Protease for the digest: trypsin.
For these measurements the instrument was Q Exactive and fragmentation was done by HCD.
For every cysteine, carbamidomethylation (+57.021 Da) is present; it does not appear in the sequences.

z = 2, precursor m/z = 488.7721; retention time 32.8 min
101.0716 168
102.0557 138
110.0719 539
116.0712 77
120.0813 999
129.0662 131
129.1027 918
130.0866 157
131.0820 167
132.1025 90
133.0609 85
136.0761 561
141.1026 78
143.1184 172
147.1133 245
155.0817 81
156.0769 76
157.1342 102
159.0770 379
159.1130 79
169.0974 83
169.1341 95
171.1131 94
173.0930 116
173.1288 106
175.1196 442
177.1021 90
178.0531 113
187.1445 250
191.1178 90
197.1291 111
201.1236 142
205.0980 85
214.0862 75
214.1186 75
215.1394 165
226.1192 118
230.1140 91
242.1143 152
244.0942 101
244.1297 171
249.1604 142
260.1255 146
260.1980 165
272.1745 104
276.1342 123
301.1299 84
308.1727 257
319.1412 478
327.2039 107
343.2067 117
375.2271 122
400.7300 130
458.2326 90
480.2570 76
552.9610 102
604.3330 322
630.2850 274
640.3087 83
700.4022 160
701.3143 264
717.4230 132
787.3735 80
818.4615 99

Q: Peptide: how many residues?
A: Its length is 9 residues.

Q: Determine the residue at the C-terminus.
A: L/I, leucine or isoleucine.

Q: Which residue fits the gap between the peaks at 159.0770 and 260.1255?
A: The spacing comes out at 101.0485. That corresponds to threonine (T), residue mass 101.0477.

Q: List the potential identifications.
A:
  TGTLTQDKI	confident, 99%

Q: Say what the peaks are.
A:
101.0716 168 immonium Q
102.0557 138 none
110.0719 539 none
116.0712 77 none
120.0813 999 none
129.0662 131 none
129.1027 918 none
130.0866 157 none
131.0820 167 a2+
132.1025 90 y1+
133.0609 85 none
136.0761 561 none
141.1026 78 none
143.1184 172 none
147.1133 245 none
155.0817 81 none
156.0769 76 none
157.1342 102 none
159.0770 379 b2+
159.1130 79 none
169.0974 83 none
169.1341 95 none
171.1131 94 none
173.0930 116 none
173.1288 106 none
175.1196 442 none
177.1021 90 none
178.0531 113 none
187.1445 250 none
191.1178 90 none
197.1291 111 none
201.1236 142 none
205.0980 85 none
214.0862 75 none
214.1186 75 none
215.1394 165 none
226.1192 118 none
230.1140 91 none
242.1143 152 b3-H2O+
244.0942 101 none
244.1297 171 none
249.1604 142 none
260.1255 146 b3+
260.1980 165 y2+
272.1745 104 none
276.1342 123 none
301.1299 84 none
308.1727 257 none
319.1412 478 none
327.2039 107 none
343.2067 117 none
375.2271 122 y3+
400.7300 130 y7-H2O++
458.2326 90 none
480.2570 76 prec-NH3++
552.9610 102 none
604.3330 322 y5+
630.2850 274 none
640.3087 83 none
700.4022 160 none
701.3143 264 none
717.4230 132 y6+
787.3735 80 none
818.4615 99 y7+

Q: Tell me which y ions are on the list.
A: y1, y2, y3, y5, y6 and y7.

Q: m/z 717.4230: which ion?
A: m/z 717.4230 is labelled y6+, which refers to the last 6 residues (LTQDKI), charge 1+.

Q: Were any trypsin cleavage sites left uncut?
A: No cut occurred after K8, so the count is 1.